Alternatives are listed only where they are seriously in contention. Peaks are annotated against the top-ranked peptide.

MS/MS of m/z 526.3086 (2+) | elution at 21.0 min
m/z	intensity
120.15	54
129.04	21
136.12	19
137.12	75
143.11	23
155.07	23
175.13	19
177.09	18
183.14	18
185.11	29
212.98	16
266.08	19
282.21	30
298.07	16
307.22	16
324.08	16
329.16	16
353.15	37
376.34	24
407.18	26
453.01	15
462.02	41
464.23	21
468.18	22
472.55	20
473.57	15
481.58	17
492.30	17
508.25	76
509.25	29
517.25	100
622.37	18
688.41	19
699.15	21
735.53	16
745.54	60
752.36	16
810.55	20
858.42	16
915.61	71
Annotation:
y1 +K[+8.0142]: 155.07
y3 +SS: 329.16
y4 +Y: 492.30
y6 +PV: 688.41
y7 +G: 745.54
y8 +I: 858.42
y9 +G: 915.61
b3 +K[+8.0142]GI: 307.22
b8: 810.55
y1-H2O: 137.12
b2-NH3: 177.09
precursor-H2O^2: 517.25
immonium Y: 136.12
Ranked matches:
- K[+8.0142]GIGPVYSSK[+8.0142] [99%]
Precursor mass error: -1.7 ppm
Explained intensity: 41%
Backbone bonds with an ion: 8 of 9
Organism: Homo sapiens
Neutral mass: 1050.603 Da

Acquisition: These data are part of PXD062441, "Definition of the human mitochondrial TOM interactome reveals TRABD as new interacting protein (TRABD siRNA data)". organism=Homo sapiens. Conditions of this sample: strain: HEK293 Flp-In T-REx; material: whole cell lysate; medium: SILAC DMEM high glucose with 10% dialyzed FBS; time: 72 h after siRNA transfection; silac mix: TRABD siRNA versus non-targeting siRNA. The digest was prepared with trypsin. Data were collected with HCD fragmentation on Orbitrap Ascend. Fragment tolerance: 0.5 m/z.